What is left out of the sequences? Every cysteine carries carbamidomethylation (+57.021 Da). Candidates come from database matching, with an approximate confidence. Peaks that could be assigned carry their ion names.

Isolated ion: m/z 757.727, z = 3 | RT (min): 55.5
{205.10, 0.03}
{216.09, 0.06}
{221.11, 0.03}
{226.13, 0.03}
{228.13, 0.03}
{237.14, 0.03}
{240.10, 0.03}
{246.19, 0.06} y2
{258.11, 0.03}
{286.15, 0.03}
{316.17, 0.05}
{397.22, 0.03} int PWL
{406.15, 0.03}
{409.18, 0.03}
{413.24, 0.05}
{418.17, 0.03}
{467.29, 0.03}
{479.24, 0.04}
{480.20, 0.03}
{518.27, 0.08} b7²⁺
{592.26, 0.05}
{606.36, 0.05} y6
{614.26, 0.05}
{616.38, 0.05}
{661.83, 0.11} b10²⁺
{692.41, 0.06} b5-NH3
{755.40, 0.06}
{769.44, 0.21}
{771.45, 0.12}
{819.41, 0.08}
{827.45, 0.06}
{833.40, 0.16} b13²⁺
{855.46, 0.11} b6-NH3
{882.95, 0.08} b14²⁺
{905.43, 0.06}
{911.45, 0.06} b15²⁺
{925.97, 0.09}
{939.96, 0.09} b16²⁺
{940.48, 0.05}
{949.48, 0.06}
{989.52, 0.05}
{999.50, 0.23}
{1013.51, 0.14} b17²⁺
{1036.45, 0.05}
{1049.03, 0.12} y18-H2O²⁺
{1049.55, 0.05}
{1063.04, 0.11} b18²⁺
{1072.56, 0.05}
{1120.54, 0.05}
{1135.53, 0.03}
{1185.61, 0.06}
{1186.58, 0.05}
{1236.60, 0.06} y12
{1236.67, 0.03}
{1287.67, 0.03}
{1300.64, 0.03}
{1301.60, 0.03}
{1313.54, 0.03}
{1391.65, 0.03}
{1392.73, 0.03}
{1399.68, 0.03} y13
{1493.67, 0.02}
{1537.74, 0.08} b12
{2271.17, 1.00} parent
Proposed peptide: RRPWLYYTGESQQVGGFVK
ID confidence: 99%
Explained intensity: 51%; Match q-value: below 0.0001; Protein match: Carboxypeptidase (ctsa, A0A060WYC3); Residues: 415-433; Protein's organism: Oncorhynchus mykiss; Neutral mass: 2270.159 Da; Order not shown by the fragments: R1-Y6, T8-E10, S11-Q12

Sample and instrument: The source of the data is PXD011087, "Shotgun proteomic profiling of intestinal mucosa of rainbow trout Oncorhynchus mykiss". Sample source (organism): Oncorhynchus mykiss. Sample conditions: material: posterior intestinal mucosa; treatment: Yersinia ruckeri biotype 1 (CSF007-82) bath exposure; time: 3 days post exposure; extract: FASP tryptic digest. Proteins were digested with trypsin. These spectra were measured on TripleTOF 5600.